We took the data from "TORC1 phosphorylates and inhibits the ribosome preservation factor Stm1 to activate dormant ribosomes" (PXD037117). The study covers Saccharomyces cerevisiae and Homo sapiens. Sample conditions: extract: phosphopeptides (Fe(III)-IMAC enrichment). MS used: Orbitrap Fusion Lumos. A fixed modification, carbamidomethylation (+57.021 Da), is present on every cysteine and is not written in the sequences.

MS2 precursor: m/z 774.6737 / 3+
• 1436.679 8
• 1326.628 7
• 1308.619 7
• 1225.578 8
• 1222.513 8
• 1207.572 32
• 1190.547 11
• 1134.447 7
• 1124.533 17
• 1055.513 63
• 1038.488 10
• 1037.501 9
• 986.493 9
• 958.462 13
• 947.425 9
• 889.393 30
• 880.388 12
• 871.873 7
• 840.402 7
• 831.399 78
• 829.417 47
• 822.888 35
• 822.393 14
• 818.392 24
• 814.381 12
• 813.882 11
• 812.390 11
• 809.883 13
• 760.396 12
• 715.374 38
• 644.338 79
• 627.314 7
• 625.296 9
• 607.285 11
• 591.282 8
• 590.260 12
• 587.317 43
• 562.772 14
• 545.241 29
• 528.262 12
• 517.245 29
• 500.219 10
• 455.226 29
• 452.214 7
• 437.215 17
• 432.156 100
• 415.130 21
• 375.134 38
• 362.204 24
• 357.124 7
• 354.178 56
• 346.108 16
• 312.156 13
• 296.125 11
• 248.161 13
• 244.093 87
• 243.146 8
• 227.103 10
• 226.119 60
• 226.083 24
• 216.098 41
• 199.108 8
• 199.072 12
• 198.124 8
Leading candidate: NEMGIPQQTTS[+79.9663]PENAGPQNTK, 98%
Mass error: -0.1 ppm
Bond coverage: 13 of 20
Fragment matches: 198.124 is internal-PQ-CO | 199.108 is internal-PE-CO | 216.098 is a2 | 226.083 is b2-H2O | 226.119 is internal-PQ | 227.103 is internal-PE | 244.093 is b2 | 248.161 is y2 | 354.178 is internal-PQQ | 357.124 is b3-H2O | 362.204 is y3 | 375.134 is b3 | 415.130 is b4-NH3 | 432.156 is b4 | 455.226 is internal-PQQT | 517.245 is a5 | 528.262 is y10²⁺ | 545.241 is b5 | 562.772 is y11-H3PO4²⁺ | 587.317 is y5 | 627.314 is y6-NH3 | 644.338 is y6 | 715.374 is y7 | 812.390 is y8-NH3 | 829.417 is y8 | 840.402 is y16-H3PO4²⁺ | 889.393 is y16²⁺ | 958.462 is y9 | 1037.501 is y10-H2O | 1038.488 is y10-NH3 | 1055.513 is y10 | 1124.533 is y11-H3PO4 | 1222.513 is y11 | 1225.578 is y12-H3PO4 | 1326.628 is y13-H3PO4